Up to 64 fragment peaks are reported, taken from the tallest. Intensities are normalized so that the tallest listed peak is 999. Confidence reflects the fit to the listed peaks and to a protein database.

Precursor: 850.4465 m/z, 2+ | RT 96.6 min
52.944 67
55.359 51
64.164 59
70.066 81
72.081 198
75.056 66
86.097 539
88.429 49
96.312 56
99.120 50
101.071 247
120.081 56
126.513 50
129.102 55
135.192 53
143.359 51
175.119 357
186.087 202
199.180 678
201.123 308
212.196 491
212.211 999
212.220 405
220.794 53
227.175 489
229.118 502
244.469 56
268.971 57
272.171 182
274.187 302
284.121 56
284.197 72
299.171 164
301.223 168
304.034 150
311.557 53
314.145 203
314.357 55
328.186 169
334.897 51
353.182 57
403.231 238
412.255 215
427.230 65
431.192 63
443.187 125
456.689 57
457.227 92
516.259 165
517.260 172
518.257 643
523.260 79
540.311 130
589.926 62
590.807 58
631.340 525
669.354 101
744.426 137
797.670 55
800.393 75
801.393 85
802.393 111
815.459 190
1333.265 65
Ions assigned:
  175.119 y_1+
  274.187 y_2+
  403.231 y_3+
  518.257 y_4+
  631.340 y_5+
  744.426 y_6+
  815.459 y_7+
  227.175 b_2+
  284.197 b_3+
  412.255 b_4+
  540.311 b_5+
  669.354 b_6+
  199.180 a_2+
  186.087 int. GQ
  201.123 int. LD-CO
  229.118 int. LD
  299.171 int. LGQ
  314.145 int. GQQ
  427.230 int. LGQQ
  443.187 int. GQQE
  457.227 int. LDEV
  72.081 immonium V
  86.097 immonium L/I
  101.071 immonium Q
Match: LLGQQESEAILDEVR
Chance of being right: 0.99
Precursor mass error: -0.2 ppm; Intensity explained: 58%; Bond coverage: 12 of 14; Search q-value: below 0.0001; From protein: guanosine-diphosphatase (CNAG_03996, J9VJB3); Residues: 330-344; Taxon: Cryptococcus neoformans; Neutral mass: 1698.878 Da; Order not shown by the fragments: S7-E8

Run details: In terms of species, the sample is from Cryptococcus neoformans VNI. Conditions of this sample: strain: clinical isolate 2807 (VNI); material: cytoplasmic protein extract of yeast cells; medium: minimal medium. The sample was digested using trypsin. The spectra were recorded on Q Exactive HF.